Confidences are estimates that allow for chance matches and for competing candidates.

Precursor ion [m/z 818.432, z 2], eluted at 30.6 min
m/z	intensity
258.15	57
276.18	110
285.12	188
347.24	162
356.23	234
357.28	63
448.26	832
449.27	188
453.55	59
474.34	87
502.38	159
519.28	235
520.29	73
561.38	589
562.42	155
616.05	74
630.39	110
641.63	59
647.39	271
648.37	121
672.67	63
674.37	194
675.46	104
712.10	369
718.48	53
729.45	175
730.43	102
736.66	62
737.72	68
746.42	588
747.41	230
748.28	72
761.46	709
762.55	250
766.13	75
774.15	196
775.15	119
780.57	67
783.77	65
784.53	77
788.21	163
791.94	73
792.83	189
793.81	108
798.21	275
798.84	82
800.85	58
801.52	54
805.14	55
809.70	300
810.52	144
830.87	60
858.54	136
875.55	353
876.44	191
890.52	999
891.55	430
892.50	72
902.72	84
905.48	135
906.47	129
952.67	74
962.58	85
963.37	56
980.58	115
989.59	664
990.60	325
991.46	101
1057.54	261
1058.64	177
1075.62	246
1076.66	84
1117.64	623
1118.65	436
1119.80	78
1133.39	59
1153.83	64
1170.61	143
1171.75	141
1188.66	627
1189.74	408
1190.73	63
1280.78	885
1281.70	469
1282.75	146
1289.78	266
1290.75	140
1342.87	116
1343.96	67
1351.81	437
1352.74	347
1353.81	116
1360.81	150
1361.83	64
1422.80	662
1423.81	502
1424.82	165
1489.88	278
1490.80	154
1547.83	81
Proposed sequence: NVAAYQVESIITAEK
Confidence: 99%
Modified residues: none | Cleavages seen: 13 of 14 | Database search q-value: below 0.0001 | Taxon: Eubacterium limosum
What each peak is: y(8) 890.52, y(11) 1280.78, y(4) 448.26, y(7) 761.46, y(9) 989.59, y(13) 1422.80, b(11) 1188.66, y(10) 1117.64, y(5) 561.38, b(7) 746.42, y(13) iso1 1423.81, y(11) iso1 1281.70, y(12) 1351.81, y(10) iso1 1118.65, y(8) iso1 891.55, b(11) iso1 1189.74, y(13)^2 712.10, b(8) 875.55, y(12) iso1 1352.74, y(9) iso1 990.60, precursor-H2O^2 809.70, b(14) 1489.88, b(6) 647.39, b(12) 1289.78, b(10)-H2O 1057.54, y(7) iso1 762.55, b(10) 1075.62, b(5) 519.28, b(4) 356.23, b(7) iso1 747.41, y(6) 674.37, b(8) iso1 876.44, y(4) iso1 449.27, b(3) 285.12, b(10)-H2O iso1 1058.64, b(7)-NH3 729.45, y(3) 347.24, b(5)-NH3 502.38, y(5) iso1 562.42, b(14) iso1 1490.80, b(13) 1360.81, b(11)-H2O 1170.61, b(12) iso1 1290.75, b(8)-NH3 858.54, b(6) iso1 648.37, b(6)-NH3 630.39, y(2) 276.18, y(6) iso1 675.46, b(7)-NH3 iso1 730.43, b(9) 962.58, b(10) iso1 1076.66, b(5) iso1 520.29, b(13) iso1 1361.83, b(4) iso1 357.28, y(2)-H2O 258.15, a(7) 718.48

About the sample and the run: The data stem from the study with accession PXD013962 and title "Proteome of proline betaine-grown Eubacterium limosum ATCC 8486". Species of origin: Eubacterium limosum. Sample details: strain: ATCC 8486; material: cells; medium: defined medium with 50 mM proline betaine; treatment: growth substrate proline betaine. Digestion protease: trypsin. The peptides were measured on Orbitrap Fusion. Fragment tolerance: 0.5 m/z.